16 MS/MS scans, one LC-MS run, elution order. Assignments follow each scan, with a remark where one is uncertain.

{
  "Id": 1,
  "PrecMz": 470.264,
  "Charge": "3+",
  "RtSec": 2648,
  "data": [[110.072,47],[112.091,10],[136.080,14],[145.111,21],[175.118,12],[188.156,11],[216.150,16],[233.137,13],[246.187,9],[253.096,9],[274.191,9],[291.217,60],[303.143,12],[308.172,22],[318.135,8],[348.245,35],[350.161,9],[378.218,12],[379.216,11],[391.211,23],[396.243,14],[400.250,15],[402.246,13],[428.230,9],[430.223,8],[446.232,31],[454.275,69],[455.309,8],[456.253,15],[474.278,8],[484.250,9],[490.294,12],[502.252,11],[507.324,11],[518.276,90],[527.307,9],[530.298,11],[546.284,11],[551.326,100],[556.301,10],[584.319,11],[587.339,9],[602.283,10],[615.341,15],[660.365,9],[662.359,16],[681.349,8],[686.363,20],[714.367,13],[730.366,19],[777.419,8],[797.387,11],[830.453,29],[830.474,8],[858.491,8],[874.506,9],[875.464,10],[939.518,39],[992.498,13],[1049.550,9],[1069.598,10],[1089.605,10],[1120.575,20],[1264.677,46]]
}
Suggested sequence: [iTRAQ4plex]-AYRPPEPYK[iTRAQ4plex]
Est. probability: 0.75
Runners-up: other (0.25)
Fragment ions: 291.217 y1, 454.275 y2, 551.326 y3, 777.419 y5, 216.150 b1, 379.216 b2, 274.191 y1-NH3, 662.359 y4-H2O, 518.276 b3-NH3, 615.341 b4-NH3, 308.172 b4-NH3(2+), 507.324 a3, 145.111 whole tag

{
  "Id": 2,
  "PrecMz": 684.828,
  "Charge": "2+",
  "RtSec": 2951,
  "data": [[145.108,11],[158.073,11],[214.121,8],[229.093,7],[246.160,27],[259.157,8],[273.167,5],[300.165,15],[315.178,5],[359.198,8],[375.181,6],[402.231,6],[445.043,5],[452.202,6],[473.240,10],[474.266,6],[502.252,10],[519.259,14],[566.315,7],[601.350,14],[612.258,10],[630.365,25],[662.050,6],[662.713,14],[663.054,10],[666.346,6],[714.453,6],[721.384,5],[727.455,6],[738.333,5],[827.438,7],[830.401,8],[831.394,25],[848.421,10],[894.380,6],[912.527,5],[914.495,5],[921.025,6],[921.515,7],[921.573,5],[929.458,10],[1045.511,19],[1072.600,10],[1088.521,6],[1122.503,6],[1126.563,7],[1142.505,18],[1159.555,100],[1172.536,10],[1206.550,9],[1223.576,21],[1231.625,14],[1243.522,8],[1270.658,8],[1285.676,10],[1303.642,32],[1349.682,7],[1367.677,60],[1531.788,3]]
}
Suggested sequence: none found

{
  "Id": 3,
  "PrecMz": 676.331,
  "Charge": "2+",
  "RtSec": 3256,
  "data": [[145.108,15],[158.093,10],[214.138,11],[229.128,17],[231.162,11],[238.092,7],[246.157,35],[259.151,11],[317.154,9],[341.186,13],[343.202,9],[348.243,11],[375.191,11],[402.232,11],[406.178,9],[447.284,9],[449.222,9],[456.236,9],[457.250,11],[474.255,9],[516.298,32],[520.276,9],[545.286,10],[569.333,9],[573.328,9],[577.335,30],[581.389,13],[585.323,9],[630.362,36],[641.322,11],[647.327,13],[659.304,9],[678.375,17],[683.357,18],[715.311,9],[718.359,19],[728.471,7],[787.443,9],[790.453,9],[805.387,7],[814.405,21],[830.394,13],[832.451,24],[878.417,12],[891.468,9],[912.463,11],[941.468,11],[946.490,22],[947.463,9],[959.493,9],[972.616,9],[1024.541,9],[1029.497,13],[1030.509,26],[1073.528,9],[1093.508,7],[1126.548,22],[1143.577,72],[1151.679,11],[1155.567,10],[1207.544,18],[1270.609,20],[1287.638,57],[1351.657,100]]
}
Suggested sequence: none found

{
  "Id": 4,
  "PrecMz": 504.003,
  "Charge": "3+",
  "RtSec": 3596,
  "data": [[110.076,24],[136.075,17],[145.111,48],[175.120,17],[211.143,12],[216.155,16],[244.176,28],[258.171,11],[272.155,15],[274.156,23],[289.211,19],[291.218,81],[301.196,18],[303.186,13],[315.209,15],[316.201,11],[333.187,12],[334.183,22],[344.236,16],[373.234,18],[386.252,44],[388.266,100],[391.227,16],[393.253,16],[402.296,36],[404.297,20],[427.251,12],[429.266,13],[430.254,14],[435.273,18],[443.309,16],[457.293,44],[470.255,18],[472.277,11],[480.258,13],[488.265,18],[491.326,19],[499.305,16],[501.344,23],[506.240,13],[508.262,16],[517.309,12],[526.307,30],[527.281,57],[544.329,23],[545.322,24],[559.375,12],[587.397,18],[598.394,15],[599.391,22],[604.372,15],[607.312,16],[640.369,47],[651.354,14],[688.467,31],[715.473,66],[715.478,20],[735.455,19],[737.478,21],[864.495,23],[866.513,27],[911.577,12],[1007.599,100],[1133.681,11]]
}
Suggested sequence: no reliable match

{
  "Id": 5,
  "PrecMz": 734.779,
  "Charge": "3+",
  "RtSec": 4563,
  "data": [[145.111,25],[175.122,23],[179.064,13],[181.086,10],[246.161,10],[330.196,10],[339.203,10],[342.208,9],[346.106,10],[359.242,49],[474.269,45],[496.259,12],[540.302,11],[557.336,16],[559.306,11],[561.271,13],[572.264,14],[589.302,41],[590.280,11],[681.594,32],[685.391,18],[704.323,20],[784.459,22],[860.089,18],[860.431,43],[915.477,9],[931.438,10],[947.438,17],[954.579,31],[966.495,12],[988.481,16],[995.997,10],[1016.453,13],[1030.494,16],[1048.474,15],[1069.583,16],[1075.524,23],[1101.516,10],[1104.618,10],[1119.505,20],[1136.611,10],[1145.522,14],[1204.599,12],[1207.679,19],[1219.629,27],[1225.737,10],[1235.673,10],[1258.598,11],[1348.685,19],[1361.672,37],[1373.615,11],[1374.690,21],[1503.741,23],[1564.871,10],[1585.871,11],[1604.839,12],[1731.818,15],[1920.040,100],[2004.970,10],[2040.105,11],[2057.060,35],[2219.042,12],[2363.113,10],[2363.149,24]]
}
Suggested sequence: no reliable match

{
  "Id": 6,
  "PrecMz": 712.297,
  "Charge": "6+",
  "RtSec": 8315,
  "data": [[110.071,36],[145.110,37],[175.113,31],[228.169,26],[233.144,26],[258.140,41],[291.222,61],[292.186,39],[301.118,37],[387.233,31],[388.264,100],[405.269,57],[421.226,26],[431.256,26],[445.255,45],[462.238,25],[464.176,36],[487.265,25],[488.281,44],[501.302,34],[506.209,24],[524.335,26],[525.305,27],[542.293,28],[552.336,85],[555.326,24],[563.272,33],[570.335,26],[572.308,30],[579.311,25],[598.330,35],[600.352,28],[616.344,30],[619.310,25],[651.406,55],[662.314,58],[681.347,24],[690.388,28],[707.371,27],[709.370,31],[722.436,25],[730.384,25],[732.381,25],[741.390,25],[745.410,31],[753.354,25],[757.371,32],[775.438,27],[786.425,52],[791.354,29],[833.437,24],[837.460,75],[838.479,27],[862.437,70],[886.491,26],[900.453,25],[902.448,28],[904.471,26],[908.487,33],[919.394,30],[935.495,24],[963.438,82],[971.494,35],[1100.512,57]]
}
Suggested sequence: none found

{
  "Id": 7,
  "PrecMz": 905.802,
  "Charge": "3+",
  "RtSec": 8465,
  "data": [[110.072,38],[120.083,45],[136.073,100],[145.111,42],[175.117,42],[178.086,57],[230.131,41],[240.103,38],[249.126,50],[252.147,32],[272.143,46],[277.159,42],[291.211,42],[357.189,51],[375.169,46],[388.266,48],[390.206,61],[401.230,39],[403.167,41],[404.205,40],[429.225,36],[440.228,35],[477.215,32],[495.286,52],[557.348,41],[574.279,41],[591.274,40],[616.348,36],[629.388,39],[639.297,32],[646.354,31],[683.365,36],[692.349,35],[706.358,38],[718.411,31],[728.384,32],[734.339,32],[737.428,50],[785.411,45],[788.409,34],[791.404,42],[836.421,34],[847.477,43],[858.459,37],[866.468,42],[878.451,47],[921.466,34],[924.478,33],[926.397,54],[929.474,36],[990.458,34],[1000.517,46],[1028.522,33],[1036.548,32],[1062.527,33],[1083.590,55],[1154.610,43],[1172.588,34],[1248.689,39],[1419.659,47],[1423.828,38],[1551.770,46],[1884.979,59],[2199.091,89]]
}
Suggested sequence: no reliable match

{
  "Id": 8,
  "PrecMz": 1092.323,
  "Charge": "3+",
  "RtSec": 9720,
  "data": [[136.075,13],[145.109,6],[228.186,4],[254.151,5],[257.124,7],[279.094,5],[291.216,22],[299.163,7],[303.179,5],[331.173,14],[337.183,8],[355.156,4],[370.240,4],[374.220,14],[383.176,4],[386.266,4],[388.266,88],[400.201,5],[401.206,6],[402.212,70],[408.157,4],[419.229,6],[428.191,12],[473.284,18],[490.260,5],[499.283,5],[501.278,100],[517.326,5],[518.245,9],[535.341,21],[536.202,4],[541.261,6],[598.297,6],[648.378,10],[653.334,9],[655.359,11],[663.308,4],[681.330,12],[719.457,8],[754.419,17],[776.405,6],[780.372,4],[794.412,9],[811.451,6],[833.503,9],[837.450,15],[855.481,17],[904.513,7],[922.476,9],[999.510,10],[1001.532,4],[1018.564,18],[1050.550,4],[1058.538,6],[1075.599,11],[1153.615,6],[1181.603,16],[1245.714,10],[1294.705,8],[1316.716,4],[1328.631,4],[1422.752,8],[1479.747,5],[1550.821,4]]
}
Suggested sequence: not identified
Seems to contain ions of: [iTRAQ4plex]-GEAVPGVTYYIQGAYDEAGLGNANALFPK[iTRAQ4plex], charge 3, m/z 1091.90; its peaks: 291.216 y1, 331.173 b2, 388.266 y2, 402.212 b3, 501.278 b4, 719.457 y5, 754.419 b7, 833.503 y6, 1075.599 y9, 1181.603 b10, 1245.714 y11

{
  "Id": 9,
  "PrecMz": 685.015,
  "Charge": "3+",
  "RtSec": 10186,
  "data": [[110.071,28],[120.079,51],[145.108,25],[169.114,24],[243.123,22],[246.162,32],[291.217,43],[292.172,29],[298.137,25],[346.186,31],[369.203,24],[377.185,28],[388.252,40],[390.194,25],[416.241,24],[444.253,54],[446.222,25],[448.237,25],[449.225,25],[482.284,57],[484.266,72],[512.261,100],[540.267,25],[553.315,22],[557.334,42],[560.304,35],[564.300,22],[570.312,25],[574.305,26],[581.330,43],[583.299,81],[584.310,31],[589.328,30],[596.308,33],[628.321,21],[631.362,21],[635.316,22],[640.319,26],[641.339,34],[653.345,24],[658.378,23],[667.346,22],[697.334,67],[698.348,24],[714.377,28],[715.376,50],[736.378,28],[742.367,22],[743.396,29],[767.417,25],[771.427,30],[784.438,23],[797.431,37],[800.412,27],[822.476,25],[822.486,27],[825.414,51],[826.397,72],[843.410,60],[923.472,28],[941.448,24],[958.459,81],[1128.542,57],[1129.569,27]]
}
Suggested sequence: no confident match

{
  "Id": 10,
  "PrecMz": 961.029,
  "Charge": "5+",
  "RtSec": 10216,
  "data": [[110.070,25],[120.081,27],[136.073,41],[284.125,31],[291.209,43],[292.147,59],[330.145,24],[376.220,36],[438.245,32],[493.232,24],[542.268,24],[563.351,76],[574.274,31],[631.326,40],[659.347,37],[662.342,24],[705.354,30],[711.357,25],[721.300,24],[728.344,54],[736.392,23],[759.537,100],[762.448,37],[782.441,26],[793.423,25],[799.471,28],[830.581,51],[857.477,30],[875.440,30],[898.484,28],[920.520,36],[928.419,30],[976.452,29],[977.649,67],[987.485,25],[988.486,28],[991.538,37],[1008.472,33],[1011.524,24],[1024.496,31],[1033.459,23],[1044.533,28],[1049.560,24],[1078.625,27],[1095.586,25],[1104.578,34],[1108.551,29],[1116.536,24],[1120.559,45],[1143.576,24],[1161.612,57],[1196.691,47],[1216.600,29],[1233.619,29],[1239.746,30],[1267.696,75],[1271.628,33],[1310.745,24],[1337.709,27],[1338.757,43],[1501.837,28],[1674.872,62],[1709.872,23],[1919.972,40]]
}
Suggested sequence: no peptide assigned

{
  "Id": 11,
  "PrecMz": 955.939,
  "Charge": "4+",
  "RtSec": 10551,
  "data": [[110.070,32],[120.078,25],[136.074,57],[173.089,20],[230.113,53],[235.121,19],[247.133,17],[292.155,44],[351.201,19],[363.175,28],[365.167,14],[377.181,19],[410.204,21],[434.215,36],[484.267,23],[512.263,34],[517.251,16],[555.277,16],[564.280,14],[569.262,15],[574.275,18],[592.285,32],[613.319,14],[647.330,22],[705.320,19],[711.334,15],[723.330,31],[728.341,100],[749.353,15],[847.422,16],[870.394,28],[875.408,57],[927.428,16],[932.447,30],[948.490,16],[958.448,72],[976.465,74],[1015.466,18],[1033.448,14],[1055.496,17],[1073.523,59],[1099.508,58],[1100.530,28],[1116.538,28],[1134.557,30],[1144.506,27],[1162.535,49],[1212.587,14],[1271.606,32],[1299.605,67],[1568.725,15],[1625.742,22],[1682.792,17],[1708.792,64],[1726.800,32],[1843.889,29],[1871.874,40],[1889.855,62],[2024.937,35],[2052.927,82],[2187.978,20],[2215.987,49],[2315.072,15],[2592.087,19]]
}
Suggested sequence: none found

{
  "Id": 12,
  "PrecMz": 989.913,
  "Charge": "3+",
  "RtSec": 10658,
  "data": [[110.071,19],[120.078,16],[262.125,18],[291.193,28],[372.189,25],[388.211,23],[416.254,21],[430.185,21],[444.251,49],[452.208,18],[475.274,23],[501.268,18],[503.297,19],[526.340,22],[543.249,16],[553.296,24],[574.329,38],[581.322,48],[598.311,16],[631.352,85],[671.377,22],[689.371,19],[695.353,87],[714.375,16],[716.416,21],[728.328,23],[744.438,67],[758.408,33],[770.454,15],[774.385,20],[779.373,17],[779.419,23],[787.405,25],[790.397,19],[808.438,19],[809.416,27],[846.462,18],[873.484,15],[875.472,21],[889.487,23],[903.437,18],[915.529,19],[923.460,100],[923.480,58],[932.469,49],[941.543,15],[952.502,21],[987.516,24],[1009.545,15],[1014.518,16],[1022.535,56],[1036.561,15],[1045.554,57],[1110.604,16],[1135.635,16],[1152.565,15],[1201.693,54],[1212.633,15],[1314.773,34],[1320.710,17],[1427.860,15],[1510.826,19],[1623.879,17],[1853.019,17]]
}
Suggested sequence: not identified

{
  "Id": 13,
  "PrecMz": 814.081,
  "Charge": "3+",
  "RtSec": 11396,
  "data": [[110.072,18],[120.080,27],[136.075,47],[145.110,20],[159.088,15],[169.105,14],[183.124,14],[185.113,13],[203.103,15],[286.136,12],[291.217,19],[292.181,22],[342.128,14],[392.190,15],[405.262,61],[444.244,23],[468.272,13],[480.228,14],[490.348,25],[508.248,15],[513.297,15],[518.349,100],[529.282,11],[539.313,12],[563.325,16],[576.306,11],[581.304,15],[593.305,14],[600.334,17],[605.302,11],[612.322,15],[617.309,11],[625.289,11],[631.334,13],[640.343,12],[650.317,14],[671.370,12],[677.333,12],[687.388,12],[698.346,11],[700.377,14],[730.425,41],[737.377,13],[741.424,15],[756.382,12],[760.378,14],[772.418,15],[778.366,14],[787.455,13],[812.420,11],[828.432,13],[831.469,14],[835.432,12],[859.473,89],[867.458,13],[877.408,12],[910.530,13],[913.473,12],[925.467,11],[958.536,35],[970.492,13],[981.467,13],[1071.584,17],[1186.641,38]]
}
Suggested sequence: unidentified

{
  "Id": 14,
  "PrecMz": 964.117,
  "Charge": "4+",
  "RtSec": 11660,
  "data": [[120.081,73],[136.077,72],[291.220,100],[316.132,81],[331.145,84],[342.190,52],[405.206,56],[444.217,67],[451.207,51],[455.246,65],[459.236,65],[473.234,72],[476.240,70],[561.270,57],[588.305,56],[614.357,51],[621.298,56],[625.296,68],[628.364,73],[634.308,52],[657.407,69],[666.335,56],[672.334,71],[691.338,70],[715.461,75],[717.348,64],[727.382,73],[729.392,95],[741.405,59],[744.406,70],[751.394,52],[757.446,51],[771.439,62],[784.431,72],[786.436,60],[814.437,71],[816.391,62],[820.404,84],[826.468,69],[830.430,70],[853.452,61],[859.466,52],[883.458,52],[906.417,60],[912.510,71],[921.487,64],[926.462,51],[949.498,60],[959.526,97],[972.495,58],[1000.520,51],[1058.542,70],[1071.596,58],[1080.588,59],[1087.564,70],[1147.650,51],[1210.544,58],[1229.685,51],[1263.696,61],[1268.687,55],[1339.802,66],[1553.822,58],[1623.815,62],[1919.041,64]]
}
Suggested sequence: unassigned

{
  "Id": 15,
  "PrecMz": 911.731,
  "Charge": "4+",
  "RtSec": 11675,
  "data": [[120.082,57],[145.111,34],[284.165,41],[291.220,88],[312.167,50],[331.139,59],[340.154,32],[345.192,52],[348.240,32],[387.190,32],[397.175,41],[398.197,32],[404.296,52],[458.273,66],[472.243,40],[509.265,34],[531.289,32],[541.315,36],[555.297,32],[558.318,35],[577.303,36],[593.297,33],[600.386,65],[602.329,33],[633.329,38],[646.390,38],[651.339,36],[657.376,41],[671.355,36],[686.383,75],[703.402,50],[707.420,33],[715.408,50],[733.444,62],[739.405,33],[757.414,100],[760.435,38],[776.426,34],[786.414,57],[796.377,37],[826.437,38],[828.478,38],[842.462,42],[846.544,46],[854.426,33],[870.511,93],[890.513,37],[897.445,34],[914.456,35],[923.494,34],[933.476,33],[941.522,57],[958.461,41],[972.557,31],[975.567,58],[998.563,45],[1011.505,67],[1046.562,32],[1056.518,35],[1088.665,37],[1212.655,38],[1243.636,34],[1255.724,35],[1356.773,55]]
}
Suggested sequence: unidentified

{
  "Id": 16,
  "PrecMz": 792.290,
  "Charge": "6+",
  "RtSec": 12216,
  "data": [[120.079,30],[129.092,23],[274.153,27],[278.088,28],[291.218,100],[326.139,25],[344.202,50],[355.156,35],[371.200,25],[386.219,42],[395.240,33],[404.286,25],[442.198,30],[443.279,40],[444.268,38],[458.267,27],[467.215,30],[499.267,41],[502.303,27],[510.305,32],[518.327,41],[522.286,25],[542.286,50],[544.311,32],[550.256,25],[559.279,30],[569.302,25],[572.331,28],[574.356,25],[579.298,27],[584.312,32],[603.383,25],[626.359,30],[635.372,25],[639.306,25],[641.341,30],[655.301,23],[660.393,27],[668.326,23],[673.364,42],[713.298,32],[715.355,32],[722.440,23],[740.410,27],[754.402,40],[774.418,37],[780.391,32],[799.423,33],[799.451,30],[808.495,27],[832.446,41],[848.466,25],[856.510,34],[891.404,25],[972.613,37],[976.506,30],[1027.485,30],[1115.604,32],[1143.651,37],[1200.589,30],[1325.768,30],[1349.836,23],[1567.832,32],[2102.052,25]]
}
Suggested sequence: none found

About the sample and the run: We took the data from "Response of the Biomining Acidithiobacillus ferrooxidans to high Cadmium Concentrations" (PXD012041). This sample is of Acidithiobacillus ferrooxidans ATCC 53993 origin. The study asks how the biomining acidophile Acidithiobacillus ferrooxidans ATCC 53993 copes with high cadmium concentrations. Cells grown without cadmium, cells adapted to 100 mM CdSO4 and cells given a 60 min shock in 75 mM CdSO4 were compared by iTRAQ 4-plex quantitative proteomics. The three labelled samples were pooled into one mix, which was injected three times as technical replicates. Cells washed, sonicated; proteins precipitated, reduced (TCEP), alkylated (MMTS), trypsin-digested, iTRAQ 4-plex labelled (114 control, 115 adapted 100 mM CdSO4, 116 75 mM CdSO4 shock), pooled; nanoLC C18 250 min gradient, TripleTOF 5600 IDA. Recorded for this sample: strain: ATCC 53993; material: cells; itraq mix: control (114), adapted to 100 mM CdSO4 (115), 60 min shock in 75 mM CdSO4 (116). Proteolysis was carried out with trypsin. Spectra from TripleTOF 5600.